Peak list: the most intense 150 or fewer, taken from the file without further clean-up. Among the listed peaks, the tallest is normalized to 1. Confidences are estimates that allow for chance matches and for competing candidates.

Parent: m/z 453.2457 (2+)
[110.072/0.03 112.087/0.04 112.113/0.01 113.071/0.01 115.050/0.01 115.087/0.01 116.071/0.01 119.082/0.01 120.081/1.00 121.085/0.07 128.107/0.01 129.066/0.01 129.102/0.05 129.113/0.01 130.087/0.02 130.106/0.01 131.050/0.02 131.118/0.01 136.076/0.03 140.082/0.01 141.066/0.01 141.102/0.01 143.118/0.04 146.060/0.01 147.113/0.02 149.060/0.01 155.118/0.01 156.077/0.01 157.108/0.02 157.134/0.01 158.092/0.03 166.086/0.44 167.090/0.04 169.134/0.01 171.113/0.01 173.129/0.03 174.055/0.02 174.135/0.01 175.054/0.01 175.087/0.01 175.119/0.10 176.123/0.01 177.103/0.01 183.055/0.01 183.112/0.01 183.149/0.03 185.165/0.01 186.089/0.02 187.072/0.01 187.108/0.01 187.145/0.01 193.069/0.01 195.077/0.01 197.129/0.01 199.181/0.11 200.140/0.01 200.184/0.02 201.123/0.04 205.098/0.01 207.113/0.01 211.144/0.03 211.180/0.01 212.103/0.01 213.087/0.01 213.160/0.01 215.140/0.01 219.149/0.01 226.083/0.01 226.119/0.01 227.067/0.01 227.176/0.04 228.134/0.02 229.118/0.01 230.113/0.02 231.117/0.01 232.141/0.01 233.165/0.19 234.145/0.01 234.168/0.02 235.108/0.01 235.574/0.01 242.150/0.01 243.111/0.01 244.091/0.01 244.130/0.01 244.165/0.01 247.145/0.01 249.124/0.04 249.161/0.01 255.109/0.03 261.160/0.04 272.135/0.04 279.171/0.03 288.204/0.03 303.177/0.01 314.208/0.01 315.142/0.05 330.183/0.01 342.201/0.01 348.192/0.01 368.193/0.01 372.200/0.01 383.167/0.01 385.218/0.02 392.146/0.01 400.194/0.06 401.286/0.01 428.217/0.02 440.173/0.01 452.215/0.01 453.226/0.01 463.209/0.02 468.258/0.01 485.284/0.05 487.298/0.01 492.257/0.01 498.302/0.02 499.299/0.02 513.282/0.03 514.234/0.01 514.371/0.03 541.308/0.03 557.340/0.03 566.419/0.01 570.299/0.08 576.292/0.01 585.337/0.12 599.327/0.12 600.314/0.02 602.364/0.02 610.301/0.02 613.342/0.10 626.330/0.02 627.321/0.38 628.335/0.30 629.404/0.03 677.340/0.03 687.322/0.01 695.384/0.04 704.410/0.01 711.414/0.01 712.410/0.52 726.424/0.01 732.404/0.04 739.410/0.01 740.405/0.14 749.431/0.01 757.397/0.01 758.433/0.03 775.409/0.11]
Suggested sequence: RDGAIGGLF [secure, 99%]
Theoretical neutral mass: 904.4767 Da
Intensity explained: 56%
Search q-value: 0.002
Order not fixed by the main ion series: R1-D2, G3-A4
Fragment matches: 120.081 -> immonium F | 712.410 -> a8 | 166.086 -> y1 | 627.321 -> b7 | 740.405 -> b8 | 599.327 -> a7 | 570.299 -> b6 | 121.085 -> immonium F+i | 400.194 -> b4 | 485.284 -> a5 | 143.118 -> internal IG-28 | 167.090 -> y1+i | 261.160 -> y2-18 | 272.135 -> b2 | 112.087 -> immonium R-17 | 255.109 -> b2-17 | 279.171 -> y2 | 513.282 -> b5 | 610.301 -> b7-17 | 228.134 -> internal IGG | 372.200 -> a4 | 171.113 -> internal IG | 129.066 -> internal GA | 129.113 -> a1 | 242.150 -> internal GAI | 115.050 -> internal GG | 383.167 -> b4-17 | 244.091 -> internal DGA

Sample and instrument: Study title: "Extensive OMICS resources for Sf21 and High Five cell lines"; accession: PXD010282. Species in the dataset: Spodoptera frugiperda and Trichoplusia ni. The sample: strain: Sf21; material: cells; extract: tryptic peptides, high pH reversed-phase prefractionated; method: MaxQuant Andromeda peak list, HCD FTMS. Digest: trypsin. Where isotope peaks gave a fragment's charge, it was converted to its singly charged m/z.